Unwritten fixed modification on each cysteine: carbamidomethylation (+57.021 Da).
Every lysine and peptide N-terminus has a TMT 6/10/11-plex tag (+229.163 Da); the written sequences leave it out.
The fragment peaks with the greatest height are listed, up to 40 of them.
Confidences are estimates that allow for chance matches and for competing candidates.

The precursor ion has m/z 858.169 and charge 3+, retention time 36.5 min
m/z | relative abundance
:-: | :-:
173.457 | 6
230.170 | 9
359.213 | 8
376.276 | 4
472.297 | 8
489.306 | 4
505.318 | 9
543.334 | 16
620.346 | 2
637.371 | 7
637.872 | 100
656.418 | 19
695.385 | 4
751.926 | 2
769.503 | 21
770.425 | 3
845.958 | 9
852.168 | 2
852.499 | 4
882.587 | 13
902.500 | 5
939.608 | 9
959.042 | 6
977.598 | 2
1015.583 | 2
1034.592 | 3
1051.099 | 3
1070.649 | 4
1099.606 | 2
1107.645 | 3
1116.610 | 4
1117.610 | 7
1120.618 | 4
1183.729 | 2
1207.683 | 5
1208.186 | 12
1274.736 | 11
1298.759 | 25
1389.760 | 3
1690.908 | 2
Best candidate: ELAILLGMLDPAEKDEK (prob. 99%)
Formula: C107[13C]12H201N22[15N]3O34S; Monoisotopic mass: 2571.4802 Da; Source protein: Peroxiredoxin-6 (PRDX6, P30041); Organism: Homo sapiens; Neutral mass: 2571.485 Da
Explained peaks:
  376.28 y1+
  505.32 y2+
  620.35 y3+
  977.60 y4+
  489.31 y4++
  1274.74 y7+
  637.87 y7++
  1389.76 y8+
  695.39 y8++
  751.93 y9++
  1690.91 y11+
  845.96 y11++
  902.50 y12++
  959.04 y13++
  1015.58 y14++
  1051.10 y15++
  1107.65 y16++
  359.21 b1+
  472.30 b2+
  543.33 b3+
  656.42 b4+
  769.50 b5+
  882.59 b6+
  939.61 b7+
  1070.65 b8+
  1183.73 b9+
  1298.76 b10+
  1034.59 b15++
  852.17 precursor-H2O+++
  852.50 precursor-NH3+++
  770.43 internal-PAEKD
  230.17 cleaved tag

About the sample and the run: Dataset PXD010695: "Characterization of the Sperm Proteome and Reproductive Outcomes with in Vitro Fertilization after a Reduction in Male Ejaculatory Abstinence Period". Organism of origin: Homo sapiens. Conditions of this sample: material: sperm from semen; clinical group: normal. The sample was digested using trypsin. Mass spectrometer: Orbitrap Fusion. Fragmentation method: HCD.